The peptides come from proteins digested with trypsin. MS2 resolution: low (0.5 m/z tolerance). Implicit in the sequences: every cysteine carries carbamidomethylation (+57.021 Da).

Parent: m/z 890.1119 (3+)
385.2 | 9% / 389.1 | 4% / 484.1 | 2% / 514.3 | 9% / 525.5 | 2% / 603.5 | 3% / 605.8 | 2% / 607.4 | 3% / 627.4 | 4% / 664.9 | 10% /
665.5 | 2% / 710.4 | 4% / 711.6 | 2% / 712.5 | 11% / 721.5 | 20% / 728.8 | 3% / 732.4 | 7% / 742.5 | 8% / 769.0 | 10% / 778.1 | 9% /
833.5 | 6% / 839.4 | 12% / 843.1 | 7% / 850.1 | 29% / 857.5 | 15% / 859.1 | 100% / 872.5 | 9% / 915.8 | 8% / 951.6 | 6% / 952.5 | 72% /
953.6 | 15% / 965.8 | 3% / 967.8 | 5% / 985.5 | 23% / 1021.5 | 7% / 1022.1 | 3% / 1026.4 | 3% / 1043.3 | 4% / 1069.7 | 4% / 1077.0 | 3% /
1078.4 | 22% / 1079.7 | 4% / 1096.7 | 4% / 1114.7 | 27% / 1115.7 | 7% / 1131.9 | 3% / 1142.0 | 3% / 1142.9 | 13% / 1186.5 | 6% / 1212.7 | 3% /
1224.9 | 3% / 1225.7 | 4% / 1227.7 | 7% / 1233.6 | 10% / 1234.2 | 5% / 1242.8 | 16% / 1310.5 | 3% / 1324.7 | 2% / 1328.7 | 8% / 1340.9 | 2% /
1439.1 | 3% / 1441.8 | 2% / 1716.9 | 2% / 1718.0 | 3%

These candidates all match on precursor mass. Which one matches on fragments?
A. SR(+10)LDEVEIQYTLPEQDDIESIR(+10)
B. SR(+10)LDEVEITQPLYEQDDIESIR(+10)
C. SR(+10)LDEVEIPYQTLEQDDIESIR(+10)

Pick C, SR(+10)LDEVEIPYQTLEQDDIESIR(+10). Series b and y, matched ions: 21 for A, 19 for B and 28 for C.

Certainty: firm, 99%
Matched peaks:
| m/z | ion |
|---|---|
| 385.2 | y3 |
| 514.3 | y4 |
| 627.4 | y5 |
| 742.5 | y6 |
| 857.5 | y7 |
| 985.5 | y8 |
| 1114.7 | y9 |
| 1227.7 | y10 |
| 1328.7 | y11 |
| 664.9 | y11^2 |
| 1716.9 | y14 |
| 859.1 | y14^2 |
| 915.8 | y15^2 |
| 710.4 | b6 |
| 839.4 | b7 |
| 952.5 | b8 |
| 525.5 | b9^2 |
| 1212.7 | b10 |
| 1441.8 | b12 |
| 721.5 | b12^2 |
| 778.1 | b13^2 |
| 1078.4 | b18^2 |
| 1242.8 | b21^2 |
| 850.1 | y14-18^2 |
| 712.5 | b12-18^2 |
| 769.0 | b13-18^2 |
| 833.5 | b14-18^2 |
| 1233.6 | b21-18^2 |
| 1142.9 | b19^2 or y19-18^2 |
| 711.6 | b6+i |
| 953.6 | b8+i |
| 1115.7 | y9+i |
| 1718.0 | y14+i |